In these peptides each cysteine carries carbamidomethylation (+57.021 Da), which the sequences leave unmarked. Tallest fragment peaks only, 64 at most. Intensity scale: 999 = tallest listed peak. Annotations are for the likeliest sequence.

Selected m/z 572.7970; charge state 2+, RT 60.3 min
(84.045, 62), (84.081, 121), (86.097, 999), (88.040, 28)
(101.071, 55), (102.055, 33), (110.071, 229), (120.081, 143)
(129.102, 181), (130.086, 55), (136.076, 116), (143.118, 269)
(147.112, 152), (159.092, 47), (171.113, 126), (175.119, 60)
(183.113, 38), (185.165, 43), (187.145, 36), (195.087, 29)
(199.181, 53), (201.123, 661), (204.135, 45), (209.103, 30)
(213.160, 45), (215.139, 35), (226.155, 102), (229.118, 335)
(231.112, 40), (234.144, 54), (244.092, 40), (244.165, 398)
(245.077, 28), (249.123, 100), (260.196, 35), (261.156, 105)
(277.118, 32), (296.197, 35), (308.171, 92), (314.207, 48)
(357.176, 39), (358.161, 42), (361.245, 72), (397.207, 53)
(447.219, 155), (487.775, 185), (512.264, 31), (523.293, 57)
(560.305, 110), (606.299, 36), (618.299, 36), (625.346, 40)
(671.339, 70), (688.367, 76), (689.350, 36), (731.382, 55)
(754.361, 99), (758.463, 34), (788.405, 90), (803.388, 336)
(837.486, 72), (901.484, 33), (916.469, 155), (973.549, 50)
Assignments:
mz,ion
86.10,imm L/I
201.12,a_2
803.39,y_8
229.12,b_2
143.12,internal LG-CO
129.10,y_1-H2O
447.22,y_5
916.47,y_9
147.11,y_1
171.11,internal LG
84.08,imm K-NH3
560.31,y_6
261.16,y_3
688.37,y_7
671.34,y_7-NH3
84.05,imm E-H2O
101.07,imm Q
130.09,y_1-NH3
314.21,a_3
204.14,y_2
244.09,internal DQ
357.18,internal IDQ
102.06,imm E
88.04,a_1
Assignment: DLIDQLGEGGK
Confidence: 99%
Mods: none; Elemental formula: C48H81N13O19; Mass error: +2.0 ppm; Intensity explained: 60%; Backbone bonds with an ion: 8 of 10; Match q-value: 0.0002; Neutral mass: 1143.579 Da; Order not shown by the fragments: D1-L2, G7-E8

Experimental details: Enzyme used for proteolysis: trypsin. Data were collected with HCD fragmentation on Q Exactive HF-X.